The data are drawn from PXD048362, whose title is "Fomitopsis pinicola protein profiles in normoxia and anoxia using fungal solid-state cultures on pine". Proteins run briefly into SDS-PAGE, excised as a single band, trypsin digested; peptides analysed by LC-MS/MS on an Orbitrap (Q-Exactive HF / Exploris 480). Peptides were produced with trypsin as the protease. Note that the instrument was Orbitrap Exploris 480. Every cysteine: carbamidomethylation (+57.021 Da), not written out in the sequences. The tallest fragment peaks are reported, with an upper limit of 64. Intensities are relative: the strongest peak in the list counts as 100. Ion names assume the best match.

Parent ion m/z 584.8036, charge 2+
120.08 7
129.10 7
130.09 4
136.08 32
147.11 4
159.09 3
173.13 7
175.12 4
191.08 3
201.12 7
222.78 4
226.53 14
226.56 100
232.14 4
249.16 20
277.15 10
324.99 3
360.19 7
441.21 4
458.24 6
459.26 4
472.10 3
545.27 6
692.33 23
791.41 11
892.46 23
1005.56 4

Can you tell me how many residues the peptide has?
The peptide is 10 residues long.

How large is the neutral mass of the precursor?
1167.593 Da, where the mass equals 2 times (m/z − 1.00728).

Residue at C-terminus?
The residue is arginine (R).

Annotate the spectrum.
175.12 y1 +R, 232.14 y2 +G, 458.24 y4 +PE, 545.27 y5 +S, 692.33 y6 +F, 791.41 y7 +V, 892.46 y8 +T, 277.15 b2 +YL, 441.21 y4-NH3, 360.19 b3-H2O, 459.26 b4-H2O, 249.16 a2, 173.13 internal TV-CO, 201.12 internal TV, 120.08 immonium F, 136.08 immonium Y

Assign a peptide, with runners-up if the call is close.
* YLTVFSPEGR 0.99